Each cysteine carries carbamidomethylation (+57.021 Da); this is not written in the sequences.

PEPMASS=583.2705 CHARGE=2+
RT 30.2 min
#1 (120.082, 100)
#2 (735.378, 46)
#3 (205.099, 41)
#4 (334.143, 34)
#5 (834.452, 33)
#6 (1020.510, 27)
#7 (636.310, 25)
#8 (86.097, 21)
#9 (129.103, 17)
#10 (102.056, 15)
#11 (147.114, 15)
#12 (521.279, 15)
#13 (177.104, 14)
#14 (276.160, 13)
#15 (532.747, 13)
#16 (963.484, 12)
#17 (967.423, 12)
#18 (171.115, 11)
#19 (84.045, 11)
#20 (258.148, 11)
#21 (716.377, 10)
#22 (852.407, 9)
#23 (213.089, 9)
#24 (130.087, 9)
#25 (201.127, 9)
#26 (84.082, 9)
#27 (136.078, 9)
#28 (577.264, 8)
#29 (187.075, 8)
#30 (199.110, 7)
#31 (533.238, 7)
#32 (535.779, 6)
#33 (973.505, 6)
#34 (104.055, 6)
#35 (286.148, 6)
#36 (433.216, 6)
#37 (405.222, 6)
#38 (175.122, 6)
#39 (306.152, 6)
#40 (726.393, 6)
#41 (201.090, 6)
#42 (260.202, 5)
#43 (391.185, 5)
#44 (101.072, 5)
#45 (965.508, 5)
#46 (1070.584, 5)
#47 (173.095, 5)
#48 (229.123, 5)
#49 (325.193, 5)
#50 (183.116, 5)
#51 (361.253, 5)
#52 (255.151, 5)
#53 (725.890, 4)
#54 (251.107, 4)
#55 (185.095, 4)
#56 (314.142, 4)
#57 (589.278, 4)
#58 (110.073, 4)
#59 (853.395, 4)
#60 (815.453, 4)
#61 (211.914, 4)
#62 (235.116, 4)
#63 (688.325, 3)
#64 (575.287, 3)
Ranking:
* TPDFQWDEK (prob. 99%)
Chemical formula: C53H72N12O18 | Monoisotopic mass: 1164.5088 Da | Error: +15.2 ppm | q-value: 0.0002 | From protein: U5 small nuclear ribonucleoprotein 200 kDa helicase (SNRNP200, O75643) | Cleavage: one end was not made by the enzyme | Stretches of unproven order: F4-Q5
Assignments: 120.082 F immonium, 129.103 y1-H2O, 102.056 E immonium, 147.114 y1, 276.160 y2, 532.747 y8(2+), 967.423 y7, 171.115 a2, 84.045 E-H2O immonium, 258.148 y2-H2O, 852.407 y6, 130.087 y1-NH3, 84.082 K-NH3 immonium, 577.264 y4, 199.110 b2, 286.148 a3, 391.185 y3, 101.072 Q immonium, 314.142 b3, 589.278 b5

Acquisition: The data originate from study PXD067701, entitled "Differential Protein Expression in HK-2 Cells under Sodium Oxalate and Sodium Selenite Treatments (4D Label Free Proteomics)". Sample origin: Homo sapiens. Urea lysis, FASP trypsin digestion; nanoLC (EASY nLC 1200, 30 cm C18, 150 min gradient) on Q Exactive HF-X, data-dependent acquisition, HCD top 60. Sample details: strain: HK-2; material: cells. Cleaved with trypsin. Note that fragmentation was by HCD.